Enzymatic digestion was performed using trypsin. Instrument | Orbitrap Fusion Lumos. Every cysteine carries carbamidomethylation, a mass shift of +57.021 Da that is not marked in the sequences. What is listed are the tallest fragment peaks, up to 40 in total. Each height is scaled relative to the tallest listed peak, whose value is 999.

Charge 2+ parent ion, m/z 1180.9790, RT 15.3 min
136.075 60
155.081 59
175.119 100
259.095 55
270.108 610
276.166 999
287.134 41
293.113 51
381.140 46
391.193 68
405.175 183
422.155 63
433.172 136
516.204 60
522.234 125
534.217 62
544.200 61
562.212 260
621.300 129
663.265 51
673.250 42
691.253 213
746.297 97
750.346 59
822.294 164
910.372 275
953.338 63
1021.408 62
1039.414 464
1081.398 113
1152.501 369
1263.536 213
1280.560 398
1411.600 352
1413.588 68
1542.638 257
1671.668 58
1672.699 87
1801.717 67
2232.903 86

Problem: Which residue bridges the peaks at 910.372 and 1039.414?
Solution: The peaks are 129.042 apart, matching glutamate (E) with residue mass 129.043.

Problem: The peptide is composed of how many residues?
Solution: Residues: 20.

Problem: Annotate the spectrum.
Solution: y2 (276.17); PGD internal (270.11); y8 (1039.41); y10 (1280.56); y9 (1152.50); y11 (1411.60); y7 (910.37); PGDYE internal (562.21); y12 (1542.64); PGDYEE internal (691.25); y10-17 (1263.54); PGDY internal (433.17); y5 (621.30); y4 (522.23); b10 (1081.40); y1 (175.12); y18 (2232.90); y3 (391.19); YEE internal (422.16); y8-18 (1021.41); immonium Y (136.08); PG internal (155.08); y6 (750.35); y13 (1671.67); YE internal (293.11)

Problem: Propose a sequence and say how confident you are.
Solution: GAPGDYEEMMQIECEVMDTR
Probability: 99%